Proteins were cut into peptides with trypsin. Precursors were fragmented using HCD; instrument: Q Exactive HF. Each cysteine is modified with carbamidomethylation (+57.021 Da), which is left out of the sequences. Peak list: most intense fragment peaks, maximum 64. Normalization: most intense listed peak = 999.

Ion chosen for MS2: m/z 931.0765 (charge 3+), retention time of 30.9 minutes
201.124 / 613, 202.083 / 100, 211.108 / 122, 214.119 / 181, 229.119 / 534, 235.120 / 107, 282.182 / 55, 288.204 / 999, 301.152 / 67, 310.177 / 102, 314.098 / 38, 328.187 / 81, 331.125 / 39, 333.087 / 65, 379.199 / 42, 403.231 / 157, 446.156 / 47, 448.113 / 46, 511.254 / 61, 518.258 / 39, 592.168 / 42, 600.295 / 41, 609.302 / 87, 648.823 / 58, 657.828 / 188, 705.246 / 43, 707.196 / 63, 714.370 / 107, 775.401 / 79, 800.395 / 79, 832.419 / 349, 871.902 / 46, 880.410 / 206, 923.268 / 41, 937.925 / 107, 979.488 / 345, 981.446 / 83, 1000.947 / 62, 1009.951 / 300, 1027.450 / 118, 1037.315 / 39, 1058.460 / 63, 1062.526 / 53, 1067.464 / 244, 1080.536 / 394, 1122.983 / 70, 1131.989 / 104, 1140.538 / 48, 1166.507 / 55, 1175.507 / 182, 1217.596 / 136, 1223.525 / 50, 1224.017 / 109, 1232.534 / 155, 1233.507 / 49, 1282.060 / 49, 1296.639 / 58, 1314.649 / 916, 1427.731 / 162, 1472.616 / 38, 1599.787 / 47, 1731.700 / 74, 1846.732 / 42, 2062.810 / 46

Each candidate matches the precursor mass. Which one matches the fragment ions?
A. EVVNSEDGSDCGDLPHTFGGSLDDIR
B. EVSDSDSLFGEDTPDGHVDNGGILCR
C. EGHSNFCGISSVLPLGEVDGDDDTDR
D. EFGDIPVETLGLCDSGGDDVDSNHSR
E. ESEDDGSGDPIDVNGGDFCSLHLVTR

Answer: A (EVVNSEDGSDCGDLPHTFGGSLDDIR).

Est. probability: 99%
Annotated peaks:
201.124,a2
202.083,int(NS)
211.108,b2-H2O
214.119,int(VN)
229.119,b2
235.120,int(PH)
288.204,y2
301.152,int(VNS)
310.177,b3-H2O
328.187,b3
331.125,int(NSE)
333.087,int(DCG)
379.199,y7-H2O²⁺
403.231,y3
446.156,int(NSED)
448.113,int(DCGD)
511.254,b5-H2O
518.258,y4
600.295,y11-H2O²⁺
609.302,y11²⁺
648.823,y12-H2O²⁺
657.828,y12²⁺
714.370,y13²⁺
775.401,y7
800.395,y15²⁺
832.419,y8
871.902,y16-NH3²⁺
880.410,y16²⁺
937.925,y17²⁺
979.488,y9
981.446,y18²⁺
1000.947,y19-H2O²⁺
1009.951,y19²⁺
1058.460,y20-H2O²⁺
1062.526,y10-H2O
1067.464,y20²⁺
1080.536,y10
1122.983,y21-H2O²⁺
1131.989,y21²⁺
1166.507,y22-H2O²⁺
1175.507,y22²⁺
1217.596,y11
1223.525,y23-H2O²⁺
1224.017,y23-NH3²⁺
1232.534,y23²⁺
1282.060,y24²⁺
1296.639,y12-H2O
1314.649,y12
1427.731,y13
1599.787,y15